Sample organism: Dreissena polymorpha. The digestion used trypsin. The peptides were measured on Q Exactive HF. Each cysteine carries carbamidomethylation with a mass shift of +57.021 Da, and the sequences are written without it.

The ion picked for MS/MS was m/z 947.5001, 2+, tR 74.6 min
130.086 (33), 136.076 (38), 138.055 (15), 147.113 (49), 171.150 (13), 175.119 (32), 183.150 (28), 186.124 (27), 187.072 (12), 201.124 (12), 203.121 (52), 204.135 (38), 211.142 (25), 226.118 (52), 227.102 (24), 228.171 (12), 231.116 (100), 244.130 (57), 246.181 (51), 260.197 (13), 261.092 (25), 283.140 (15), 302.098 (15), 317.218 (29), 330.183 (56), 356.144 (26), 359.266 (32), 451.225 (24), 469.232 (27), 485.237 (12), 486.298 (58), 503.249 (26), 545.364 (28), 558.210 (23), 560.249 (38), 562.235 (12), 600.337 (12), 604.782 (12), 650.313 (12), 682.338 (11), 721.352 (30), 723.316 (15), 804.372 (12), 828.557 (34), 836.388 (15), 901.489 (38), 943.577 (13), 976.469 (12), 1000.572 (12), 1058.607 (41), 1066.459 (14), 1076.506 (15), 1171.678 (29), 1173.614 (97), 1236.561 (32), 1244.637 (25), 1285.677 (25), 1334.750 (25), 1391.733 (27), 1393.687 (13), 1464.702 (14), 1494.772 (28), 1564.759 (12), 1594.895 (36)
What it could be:
- VGDKCYIDDGLISVIVK (almost certain)
Calculated monoisotopic mass: 1892.9918 Da | Mass error: -3.2 ppm | Matched intensity: 33% | Backbone bonds with an ion: 12 of 16 | Protein: Pyruvate kinase (DPMN_181123, A0A9D4I507) | Position in protein: 222-238 | Neutral mass: 1892.986 Da | Residues whose order the peaks leave open: V1-K4, S13-V14
Fragment assignments:
a3 244.130
y2 246.181
y1 147.113
y10 1058.607
b5 560.249
imm. Y 136.076
y8 828.557
y1-NH3 130.086
y3 359.266
b11 1236.561
y11 1171.678
y5 545.364
y13 1494.772
y12 1334.750
b7 836.388
b6 723.316
b9 1066.459
y9 943.577
b10^2+ 562.235
y2-H2O 228.171